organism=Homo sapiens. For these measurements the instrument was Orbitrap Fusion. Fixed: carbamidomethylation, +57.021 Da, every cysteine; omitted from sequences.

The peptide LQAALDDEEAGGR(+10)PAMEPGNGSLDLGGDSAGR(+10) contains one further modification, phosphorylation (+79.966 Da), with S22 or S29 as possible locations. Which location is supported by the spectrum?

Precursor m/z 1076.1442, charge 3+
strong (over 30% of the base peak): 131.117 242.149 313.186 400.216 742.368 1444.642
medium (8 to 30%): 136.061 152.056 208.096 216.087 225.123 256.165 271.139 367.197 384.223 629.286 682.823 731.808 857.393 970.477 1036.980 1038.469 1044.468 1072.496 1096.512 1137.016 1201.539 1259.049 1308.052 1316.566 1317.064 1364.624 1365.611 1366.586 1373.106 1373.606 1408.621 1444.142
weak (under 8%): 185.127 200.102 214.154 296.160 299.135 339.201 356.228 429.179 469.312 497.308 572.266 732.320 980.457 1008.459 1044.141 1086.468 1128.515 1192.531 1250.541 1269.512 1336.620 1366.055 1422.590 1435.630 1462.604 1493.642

Result: site S22, LQAALDDEEAGGR(+10)PAMEPGNGS(ph)LDLGGDSAGR(+10). y4 at 400.216, y7 at 629.286 and y8 at 742.368 can be matched with the modification on S22, but not with it on S29.

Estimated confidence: probable, 90%
Could also be: LQAALDDEEAGGR(+10)PAMEPGNGS(ph)LDLGGDSGAR(+10) [unlikely, 5%]
Labelled peaks (top candidate): 185.127 y1; 400.216 y4; 572.266 y6; 629.286 y7; 742.368 y8; 857.393 y9; 970.477 y10; 1462.604 y15; 731.808 y15^2; 1250.541 y25^2; 1308.052 y26^2; 242.149 b2; 313.186 b3; 384.223 b4; 497.308 b5; 1336.620 b13; 1364.624 y15-H3PO4; 682.823 y15-H3PO4^2; 1072.496 y23-H3PO4^2; 1137.016 y24-H3PO4^2; 1201.539 y25-H3PO4^2; 1259.049 y26-H3PO4^2; 1316.566 y27-H3PO4^2; 1373.106 y28-H3PO4^2; 225.123 b2-NH3; 296.160 b3-NH3; 367.197 b4-NH3; 1038.469 b10-H2O; 1008.459 b20-NH3^2; 1408.621 b29-H3PO4^2; 1444.142 b30-H3PO4^2; 214.154 a2; 356.228 a4; 469.312 a5; 200.102 QA internal; 256.165 AAL internal; 271.139 QAA internal; 429.179 PAME internal; 732.320 y15^2 M+1; 1317.064 y27-H3PO4^2 M+1; 1365.611 y15-H3PO4 M+1; 1373.606 y28-H3PO4^2 M+1; 1444.642 b30-H3PO4^2 M+1